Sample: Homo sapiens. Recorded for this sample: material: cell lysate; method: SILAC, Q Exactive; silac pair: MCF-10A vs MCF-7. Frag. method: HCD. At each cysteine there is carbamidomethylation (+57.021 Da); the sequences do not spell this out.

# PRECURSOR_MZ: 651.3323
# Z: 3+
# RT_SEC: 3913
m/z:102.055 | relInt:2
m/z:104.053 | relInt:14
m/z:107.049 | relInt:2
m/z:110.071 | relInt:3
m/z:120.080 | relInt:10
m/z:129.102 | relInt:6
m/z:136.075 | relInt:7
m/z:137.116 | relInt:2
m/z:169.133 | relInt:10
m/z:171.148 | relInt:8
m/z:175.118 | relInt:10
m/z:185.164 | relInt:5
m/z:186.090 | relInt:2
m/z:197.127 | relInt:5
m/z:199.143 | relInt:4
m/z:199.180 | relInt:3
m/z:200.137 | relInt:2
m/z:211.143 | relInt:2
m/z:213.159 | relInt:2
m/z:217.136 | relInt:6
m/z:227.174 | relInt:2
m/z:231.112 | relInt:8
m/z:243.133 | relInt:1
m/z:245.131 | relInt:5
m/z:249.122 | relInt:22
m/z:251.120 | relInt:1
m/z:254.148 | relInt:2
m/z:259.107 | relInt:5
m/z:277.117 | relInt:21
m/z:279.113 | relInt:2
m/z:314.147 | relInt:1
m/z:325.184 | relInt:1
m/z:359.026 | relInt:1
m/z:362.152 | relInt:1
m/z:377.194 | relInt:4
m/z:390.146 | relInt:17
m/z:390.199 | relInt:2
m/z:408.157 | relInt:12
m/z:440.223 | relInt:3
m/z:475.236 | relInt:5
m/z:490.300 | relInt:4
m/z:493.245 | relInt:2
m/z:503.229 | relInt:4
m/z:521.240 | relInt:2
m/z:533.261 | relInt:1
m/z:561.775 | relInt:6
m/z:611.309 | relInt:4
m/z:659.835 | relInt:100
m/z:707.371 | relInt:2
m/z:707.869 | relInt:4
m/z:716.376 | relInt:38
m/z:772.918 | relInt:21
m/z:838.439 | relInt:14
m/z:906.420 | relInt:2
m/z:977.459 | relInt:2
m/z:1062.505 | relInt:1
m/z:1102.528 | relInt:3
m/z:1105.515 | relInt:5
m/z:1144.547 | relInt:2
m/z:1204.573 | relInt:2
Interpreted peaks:
ion	m/z
y12^2+	659.835
y13^2+	716.376
a2	249.122
b2	277.117
y14^2+	772.918
b3-H2O	390.146
y15^2+	838.439
imm M	104.053
b3	408.157
int(PV-CO)	169.133
imm F	120.080
y1	175.118
int(MI-CO)	217.136
y10^2+	561.775
int(PV)	197.127
b2-H2O	259.107
int(MI)	245.131
y10-NH3	1105.515
y11^2+	611.309
y13-NH3^2+	707.869
b4-H2O	503.229
y3	377.194
int(IL-CO)	199.180
b4	521.240
a1	102.055
int(FM)	279.113
int(LP)	211.143
int(IL)	227.174
y8-NH3	977.459
int(PVG)	254.148
y13-H2O^2+	707.371
a4	493.245
y11-NH3	1204.573
y7-NH3	906.420
int(GAAN)	314.147
int(PVGA)	325.184
int(FM-CO)	251.120
y9^2+	533.261
Best match: EFMILPVGAANFREAMR (very strong)
Calculated monoisotopic mass: 1950.9808 Da | Error: -2.9 ppm | Intensity explained: 83% | Source protein: Alpha-enolase (ENO1, P06733) | Protein's organism: Homo sapiens | Stretches of unproven order: E1-F2, A9-E14, A15-M16